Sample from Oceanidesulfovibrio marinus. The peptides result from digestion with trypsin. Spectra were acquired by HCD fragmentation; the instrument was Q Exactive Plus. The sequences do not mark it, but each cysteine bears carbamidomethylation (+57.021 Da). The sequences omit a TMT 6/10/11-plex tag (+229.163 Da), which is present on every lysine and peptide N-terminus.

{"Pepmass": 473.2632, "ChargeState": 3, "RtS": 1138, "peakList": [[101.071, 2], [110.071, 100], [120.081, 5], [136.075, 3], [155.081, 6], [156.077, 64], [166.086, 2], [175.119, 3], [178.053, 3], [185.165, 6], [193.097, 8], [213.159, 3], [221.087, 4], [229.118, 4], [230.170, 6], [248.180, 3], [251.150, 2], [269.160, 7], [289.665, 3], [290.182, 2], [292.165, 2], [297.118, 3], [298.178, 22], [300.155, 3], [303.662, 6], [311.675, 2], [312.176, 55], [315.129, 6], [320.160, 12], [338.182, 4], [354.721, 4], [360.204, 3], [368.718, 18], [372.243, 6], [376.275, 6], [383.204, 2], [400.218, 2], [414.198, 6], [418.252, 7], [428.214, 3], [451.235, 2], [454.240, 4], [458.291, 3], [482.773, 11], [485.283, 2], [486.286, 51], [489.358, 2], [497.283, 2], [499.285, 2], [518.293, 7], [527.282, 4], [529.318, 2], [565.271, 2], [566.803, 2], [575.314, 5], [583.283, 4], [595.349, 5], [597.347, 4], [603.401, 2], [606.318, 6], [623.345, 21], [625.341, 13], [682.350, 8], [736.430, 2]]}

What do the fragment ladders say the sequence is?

The 3+ precursor at m/z 473.2632 corresponds to a neutral mass of 1416.768 Da.

y series | from C-terminus | start H2O + H+ (19.018):
y1 156.077: +137.059 = H
y2 269.160: +113.083 = L/I
y3 383.204: +114.044 = N
y4 454.240: +71.036 = A
y5 583.283: +129.043 = E
y6 682.350: +99.067 = V
End of the y ladder to MH+: 735.43 = an unassigned stretch

With a proton (1.007) as the starting point, the b ladder from the N-terminus reads:
b2 372.243: +371.236 = maybe A + A, after taking off the terminal +229.16
b3 486.286: +114.043 = N
b4 623.345: +137.059 = H
b5 736.430: +113.085 = L/I

Partial sequence: (371.236 Da)NHLVEANLH. Read L as L or I.

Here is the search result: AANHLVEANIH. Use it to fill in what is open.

(+229.16)-AA accounts for the 371.236 gap (calc. 371.237).
The whole peptide comes to 1416.768 Da, against 1416.768 measured.

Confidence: 99%
Fragment matches:
  110.071 Imm-H
  156.077 y1
  312.176 b4 2+
  486.286 b3
  623.345 b4
  368.718 b5 2+
  482.773 b7 2+
  682.350 y6
  418.252 b6 2+
  269.160 y2
  518.293 b8 2+
  303.662 b4-NH3 2+
  414.198 internal VEAN
  230.170 whole tag
  315.129 internal EAN
  372.243 b2
  606.318 b4-NH3
  185.165 internal LV-CO
  575.314 b9 2+
  595.349 a4
  229.118 internal VE
  583.283 y5
  454.240 y4
  213.159 internal LV
  458.291 a3
  360.204 b5-NH3 2+
  428.214 internal EANI
  297.118 internal EAN-H2O
  300.155 internal VEA
  251.150 y2-H2O
  565.271 y5-H2O
  736.430 b5
  383.204 y3
  566.803 b9-NH3 2+